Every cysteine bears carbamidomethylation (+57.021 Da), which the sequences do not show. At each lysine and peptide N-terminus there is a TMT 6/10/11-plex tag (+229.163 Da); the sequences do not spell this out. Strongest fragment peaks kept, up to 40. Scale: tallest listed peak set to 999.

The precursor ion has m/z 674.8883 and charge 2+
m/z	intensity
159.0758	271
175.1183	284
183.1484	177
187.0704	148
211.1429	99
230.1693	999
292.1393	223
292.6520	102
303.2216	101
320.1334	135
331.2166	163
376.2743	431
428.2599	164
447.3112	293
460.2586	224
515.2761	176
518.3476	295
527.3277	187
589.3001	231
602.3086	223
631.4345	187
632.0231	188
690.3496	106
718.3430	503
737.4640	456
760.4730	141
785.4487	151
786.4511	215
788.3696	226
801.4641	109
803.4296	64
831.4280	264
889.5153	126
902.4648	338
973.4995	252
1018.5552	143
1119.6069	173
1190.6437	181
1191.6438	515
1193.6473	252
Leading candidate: TQ[Deamidated]EELAAK
ID confidence: almost certain, 99%
Modified residues: deamidation on Q2
Elemental formula: C53[13C]8H103N11[15N]2O20
Monoisotopic mass: 1347.7651 Da
Precursor error: -2.3 ppm
Matched intensity: 51%
Backbone bonds with an ion: 7 of 7
Protein: Uncharacterized protein (CHLRE_10g450450v5, A0A2K3DB52)
Position in protein: 506-513
Protein's organism: Chlamydomonas reinhardtii
Precursor neutral mass: 1347.762 Da
Stretches of unproven order: none
Marked peaks:
376.2743 → y1
447.3112 → y2
518.3476 → y3
631.4345 → y4
760.4730 → y5
889.5153 → y6
1018.5552 → y7
331.2166 → b1
460.2586 → b2
589.3001 → b3
718.3430 → b4
831.4280 → b5
902.4648 → b6
973.4995 → b7
303.2216 → a1
690.3496 → a4
803.4296 → a5
230.1693 → whole tag

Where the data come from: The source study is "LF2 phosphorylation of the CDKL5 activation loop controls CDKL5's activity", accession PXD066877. The sample analysed here came from Chlamydomonas reinhardtii. Conditions of this sample: method: TMT 6-plex, Q Exactive Plus. Protein digestion was performed with trypsin. Which fragmentation method? HCD.